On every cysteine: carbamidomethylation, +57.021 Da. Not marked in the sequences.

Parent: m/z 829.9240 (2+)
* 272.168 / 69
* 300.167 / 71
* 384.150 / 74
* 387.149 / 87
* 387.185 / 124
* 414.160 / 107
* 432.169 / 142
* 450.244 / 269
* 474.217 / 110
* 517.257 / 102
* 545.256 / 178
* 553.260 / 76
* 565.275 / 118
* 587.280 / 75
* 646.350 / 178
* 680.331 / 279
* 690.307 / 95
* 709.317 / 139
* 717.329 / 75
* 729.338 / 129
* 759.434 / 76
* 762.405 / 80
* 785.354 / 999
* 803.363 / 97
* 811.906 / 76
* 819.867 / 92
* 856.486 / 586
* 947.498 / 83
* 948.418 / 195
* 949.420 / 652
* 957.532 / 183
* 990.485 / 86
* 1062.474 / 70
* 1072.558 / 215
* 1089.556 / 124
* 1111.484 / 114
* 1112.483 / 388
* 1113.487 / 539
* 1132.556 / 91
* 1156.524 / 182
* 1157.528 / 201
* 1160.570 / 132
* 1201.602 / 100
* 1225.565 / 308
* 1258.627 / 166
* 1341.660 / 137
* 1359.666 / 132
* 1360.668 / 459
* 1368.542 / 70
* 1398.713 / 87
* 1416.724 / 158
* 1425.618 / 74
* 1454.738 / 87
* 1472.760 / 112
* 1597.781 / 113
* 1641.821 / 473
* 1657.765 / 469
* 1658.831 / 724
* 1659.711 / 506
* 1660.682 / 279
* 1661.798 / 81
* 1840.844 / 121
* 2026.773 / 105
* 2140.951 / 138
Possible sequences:
1. WLTGEDTPIQETIR - 0.99
Modifications: none
Molecular formula: C73H115N19O25
Theoretical neutral mass: 1657.8312 Da
Bond coverage: 9 of 13
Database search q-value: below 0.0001
Measured neutral mass: 1657.833 Da
Stretches of unproven order: Q10-R14
Peaks accounted for: 300.167 b2, 587.280 b5, 646.350 y5, 680.331 y12++, 759.434 y6, 803.363 b7, 856.486 y7, 957.532 y8, 1072.558 y9, 1201.602 y10, 1258.627 y11, 1341.660 y12-H2O, 1359.666 y12, 1454.738 y13-H2O, 1472.760 y13, 1658.831 precursor
Probable co-eluting peptide: ASSGEIYYGYDGAFR/2 at m/z 828.37, with 432.169 b5, 450.244 y4, 545.256 b6, 565.275 y5, 785.354 y7, 948.418 y8, 1111.484 y9

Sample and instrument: Digestion protease: trypsin. Instrument: timsTOF Pro.